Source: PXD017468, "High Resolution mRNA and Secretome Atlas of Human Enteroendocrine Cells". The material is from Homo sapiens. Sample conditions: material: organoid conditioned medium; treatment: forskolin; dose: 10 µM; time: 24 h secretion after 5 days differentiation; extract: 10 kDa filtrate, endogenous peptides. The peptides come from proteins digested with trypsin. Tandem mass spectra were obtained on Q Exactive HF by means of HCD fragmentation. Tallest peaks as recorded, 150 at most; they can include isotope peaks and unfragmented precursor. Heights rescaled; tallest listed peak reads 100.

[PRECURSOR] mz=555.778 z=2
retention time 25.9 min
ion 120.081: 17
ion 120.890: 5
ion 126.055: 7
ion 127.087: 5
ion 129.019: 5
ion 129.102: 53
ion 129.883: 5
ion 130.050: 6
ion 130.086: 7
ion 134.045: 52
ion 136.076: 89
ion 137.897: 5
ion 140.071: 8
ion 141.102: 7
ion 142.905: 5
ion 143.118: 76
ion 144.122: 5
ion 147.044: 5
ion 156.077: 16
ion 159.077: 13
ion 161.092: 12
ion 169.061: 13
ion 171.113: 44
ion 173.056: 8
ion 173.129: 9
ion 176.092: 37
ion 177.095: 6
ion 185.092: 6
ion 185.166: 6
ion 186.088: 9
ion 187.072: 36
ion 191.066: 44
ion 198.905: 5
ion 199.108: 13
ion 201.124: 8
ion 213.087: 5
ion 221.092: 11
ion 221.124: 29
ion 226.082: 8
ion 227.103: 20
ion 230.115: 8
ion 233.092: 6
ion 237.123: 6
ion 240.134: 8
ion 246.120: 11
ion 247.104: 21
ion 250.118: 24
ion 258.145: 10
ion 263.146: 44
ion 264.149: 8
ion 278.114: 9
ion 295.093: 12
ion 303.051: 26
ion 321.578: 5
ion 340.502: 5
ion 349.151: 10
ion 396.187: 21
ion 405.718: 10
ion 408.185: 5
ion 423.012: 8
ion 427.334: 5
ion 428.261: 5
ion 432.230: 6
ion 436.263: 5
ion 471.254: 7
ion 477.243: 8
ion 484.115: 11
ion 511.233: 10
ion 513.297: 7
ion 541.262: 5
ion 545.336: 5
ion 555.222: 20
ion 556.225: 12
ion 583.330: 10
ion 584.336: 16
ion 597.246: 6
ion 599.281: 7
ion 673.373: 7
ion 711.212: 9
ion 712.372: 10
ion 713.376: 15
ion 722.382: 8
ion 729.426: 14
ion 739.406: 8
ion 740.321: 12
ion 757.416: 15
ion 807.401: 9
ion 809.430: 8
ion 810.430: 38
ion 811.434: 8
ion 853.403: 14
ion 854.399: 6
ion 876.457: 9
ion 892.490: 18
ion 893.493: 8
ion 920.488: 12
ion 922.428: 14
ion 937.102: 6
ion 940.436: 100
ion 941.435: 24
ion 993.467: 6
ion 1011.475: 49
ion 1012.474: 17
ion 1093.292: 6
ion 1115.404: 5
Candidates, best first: {"VASLRETYGD": "99%"}
Formula: C47H75N13O18
Theoretical neutral mass: 1109.5353 Da
Intensity explained: 42%
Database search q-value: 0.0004
Protein match: Albumin (ALB, P02769)
Residues: 101-110
Organism: Bos taurus
Cleavage: one end was not made by the enzyme
Order not shown by the fragments: R5-T7
Assigned peaks:
134.045 → y_1+
136.076 → immonium Y
143.118 → a_2+
144.122 → a_2+ 13C
171.113 → b_2+
173.056 → y_2-H2O+
191.066 → y_2+
240.134 → b_3-H2O+
258.145 → b_3+
428.261 → internal-ASLR
729.426 → a_7+
739.406 → b_7-H2O+
740.321 → y_6+
757.416 → b_7+
853.403 → y_7+
854.399 → y_7+ 13C
892.490 → a_8+
893.493 → a_8+ 13C
920.488 → b_8+
922.428 → y_8-H2O+
940.436 → y_8+
941.435 → y_8+ 13C
993.467 → y_9-H2O+
1011.475 → y_9+
1012.474 → y_9+ 13C